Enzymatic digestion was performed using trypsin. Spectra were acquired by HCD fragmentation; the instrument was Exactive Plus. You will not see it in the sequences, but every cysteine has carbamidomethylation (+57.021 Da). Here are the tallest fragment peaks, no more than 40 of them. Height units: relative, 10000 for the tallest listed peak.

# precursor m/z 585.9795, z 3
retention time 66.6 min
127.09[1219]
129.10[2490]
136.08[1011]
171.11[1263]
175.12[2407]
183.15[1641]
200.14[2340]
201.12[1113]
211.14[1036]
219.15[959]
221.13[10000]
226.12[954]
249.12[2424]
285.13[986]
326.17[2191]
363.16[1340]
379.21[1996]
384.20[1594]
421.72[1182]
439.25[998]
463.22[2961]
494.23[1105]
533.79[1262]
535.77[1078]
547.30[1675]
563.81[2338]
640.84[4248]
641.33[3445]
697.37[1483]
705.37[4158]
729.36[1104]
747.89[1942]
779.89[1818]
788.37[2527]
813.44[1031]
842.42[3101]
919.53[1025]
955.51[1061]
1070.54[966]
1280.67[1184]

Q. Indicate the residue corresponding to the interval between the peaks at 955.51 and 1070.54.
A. Taking the difference yields 115.03, in agreement with aspartate (D), residue mass 115.03.

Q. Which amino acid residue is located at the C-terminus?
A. Arginine, symbol R.

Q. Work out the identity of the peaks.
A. y1 at 175.12, y4 at 547.30, y6 at 705.37, y7 at 842.42, y7^2 at 421.72, y8 at 955.51, y9 at 1070.54, y9^2 at 535.77, y11 at 1280.67, y11^2 at 640.84, b2 at 249.12, b3 at 363.16, a2 at 221.13, internal-LP-28 at 183.15, internal-LP at 211.14, internal-PLD at 326.17, internal-LPLD at 439.25

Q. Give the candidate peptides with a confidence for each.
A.
  TFNLPLDLHGTPFQR [0.99]

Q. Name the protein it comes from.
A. Methylated-DNA--protein-cysteine methyltransferase (Moth_1354, Q2RIS2), residues 79 to 93 (shared; other genes: 1).

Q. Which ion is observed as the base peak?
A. At m/z 221.13: a2, corresponding to the first 2 residues (TF), charge 1+, minus CO.

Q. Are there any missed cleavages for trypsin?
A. None present.

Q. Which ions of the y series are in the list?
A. y1, y4, y6, y7, y8, y9 and y11.